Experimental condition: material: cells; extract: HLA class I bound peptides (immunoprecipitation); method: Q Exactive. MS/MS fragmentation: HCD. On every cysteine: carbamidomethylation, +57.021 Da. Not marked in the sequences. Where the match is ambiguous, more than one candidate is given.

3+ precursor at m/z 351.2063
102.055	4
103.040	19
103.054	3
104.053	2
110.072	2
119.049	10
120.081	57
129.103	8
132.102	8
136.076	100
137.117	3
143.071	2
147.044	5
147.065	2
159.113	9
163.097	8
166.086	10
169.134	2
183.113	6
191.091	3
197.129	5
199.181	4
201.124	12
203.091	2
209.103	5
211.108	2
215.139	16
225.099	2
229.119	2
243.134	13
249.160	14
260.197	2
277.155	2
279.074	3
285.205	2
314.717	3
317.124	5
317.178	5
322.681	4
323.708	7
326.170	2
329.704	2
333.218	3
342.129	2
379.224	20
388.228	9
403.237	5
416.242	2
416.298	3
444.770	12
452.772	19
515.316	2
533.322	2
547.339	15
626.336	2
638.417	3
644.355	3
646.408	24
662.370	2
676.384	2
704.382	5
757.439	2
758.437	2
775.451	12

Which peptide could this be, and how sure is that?
YLEVMRKL (confidence 99%)

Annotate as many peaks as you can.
{"imm(Y)": 136.076, "y5": 646.408, "y6-H2O^2+": 379.224, "int(LE-CO)": 215.139, "y4": 547.339, "a2": 249.160, "int(LE)": 243.134, "y7^2+": 444.770, "y6": 775.451, "int(EV-CO)": 201.124, "y6^2+": 388.228, "y1": 132.102, "y5^2+": 323.708, "imm(E)": 102.055, "y3": 416.298, "int(VMRK)": 515.316, "imm(M)": 104.053, "b2": 277.155, "int(MRK)": 416.242, "int(RK)": 285.205, "y6-H2O": 757.439, "int(EV)": 229.119, "y2": 260.197, "int(EV-H2O)": 211.108}

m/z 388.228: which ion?
m/z 388.228: y6^2+, the last 6 residues (EVMRKL), charge 2+.

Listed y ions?
y1, y2, y3, y4, y5, y6 and y7.

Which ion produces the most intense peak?
That peak, m/z 136.076, is imm(Y): the immonium ion of tyrosine.